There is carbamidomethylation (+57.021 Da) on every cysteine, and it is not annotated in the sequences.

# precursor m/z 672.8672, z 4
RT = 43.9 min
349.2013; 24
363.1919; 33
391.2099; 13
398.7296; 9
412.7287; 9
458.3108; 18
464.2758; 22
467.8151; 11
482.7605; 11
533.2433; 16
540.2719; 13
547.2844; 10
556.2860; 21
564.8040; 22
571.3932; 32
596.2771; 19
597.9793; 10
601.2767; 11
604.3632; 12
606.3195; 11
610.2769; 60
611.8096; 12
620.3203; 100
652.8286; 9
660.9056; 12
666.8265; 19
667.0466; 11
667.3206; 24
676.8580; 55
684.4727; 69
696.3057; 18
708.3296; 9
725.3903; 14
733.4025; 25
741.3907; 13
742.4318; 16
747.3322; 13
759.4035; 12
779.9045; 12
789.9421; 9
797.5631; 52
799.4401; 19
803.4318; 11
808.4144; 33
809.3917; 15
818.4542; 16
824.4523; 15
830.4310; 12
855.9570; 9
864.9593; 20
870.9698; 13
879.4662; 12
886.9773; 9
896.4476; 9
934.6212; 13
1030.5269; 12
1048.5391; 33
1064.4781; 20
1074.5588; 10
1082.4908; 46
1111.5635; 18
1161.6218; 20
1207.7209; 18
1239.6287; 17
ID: no confident match

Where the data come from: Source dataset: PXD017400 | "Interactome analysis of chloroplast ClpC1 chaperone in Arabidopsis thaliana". Taxon: Arabidopsis thaliana. Proteins were cut into peptides with trypsin. Instrument used: Q Exactive.